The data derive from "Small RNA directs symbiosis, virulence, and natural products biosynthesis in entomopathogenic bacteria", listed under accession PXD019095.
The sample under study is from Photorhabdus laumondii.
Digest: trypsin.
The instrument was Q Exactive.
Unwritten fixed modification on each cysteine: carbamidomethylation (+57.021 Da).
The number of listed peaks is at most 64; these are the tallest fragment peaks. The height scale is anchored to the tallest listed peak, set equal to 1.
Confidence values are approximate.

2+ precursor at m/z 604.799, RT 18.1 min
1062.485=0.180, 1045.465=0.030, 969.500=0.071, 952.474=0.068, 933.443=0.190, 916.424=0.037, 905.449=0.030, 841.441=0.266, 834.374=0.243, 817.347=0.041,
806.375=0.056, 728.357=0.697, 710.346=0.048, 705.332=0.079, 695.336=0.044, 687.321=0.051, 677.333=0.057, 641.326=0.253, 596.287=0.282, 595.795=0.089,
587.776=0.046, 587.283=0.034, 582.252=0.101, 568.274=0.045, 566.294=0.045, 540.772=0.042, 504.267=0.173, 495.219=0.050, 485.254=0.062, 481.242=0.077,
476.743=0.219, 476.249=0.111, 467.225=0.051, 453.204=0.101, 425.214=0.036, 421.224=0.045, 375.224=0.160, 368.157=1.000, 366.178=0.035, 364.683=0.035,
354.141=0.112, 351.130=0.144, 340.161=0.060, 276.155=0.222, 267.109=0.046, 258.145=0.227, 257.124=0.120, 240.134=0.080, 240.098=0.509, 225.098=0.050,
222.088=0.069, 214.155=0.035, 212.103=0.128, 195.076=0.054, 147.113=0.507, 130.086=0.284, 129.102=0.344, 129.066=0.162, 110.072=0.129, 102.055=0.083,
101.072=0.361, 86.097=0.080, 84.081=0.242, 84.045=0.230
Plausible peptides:
1. [-17.0265]-QQQLSHEVEK	99%
Matched intensity: 93%
Cleavages seen: 8 of 9
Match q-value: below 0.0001
Protein: Protein translocase subunit SecA (secA, Q7N156)
Location: 854-863
Taxon: Photorhabdus laumondii
Precursor neutral mass: 1207.583 Da
Residues the ladder does not order: Q1-Q2
Peak annotations:
147.113  y1
276.155  y2
375.224  y3
504.267  y4
641.326  y5
728.357  y6
364.683  y6^2
841.441  y7
421.224  y7^2
969.500  y8
485.254  y8^2
240.098  b2
368.157  b3
481.242  b4
568.274  b5
705.332  b6
834.374  b7
933.443  b8
467.225  b8^2
1062.485  b9
129.102  y1-18
130.086  y1-17
258.145  y2-18
710.346  y6-18
952.474  y8-17
476.249  y8-18^2
476.743  y8-17^2
540.772  y9-17^2
222.088  b2-18
351.130  b3-17
687.321  b6-18
817.347  b7-17
916.424  b8-17
1045.465  b9-17
84.045  a1
212.103  a2
340.161  a3
677.333  a6
806.375  a7
905.449  a8
595.795  parent-18^2
596.287  parent-17^2
225.098  int SH
257.124  int QQ
267.109  int HE
354.141  int SHE
366.178  int HEV
453.204  int SHEV
495.219  int HEVE
84.081  imm K-17
86.097  imm L/I
101.072  imm Q
102.055  imm E
110.072  imm H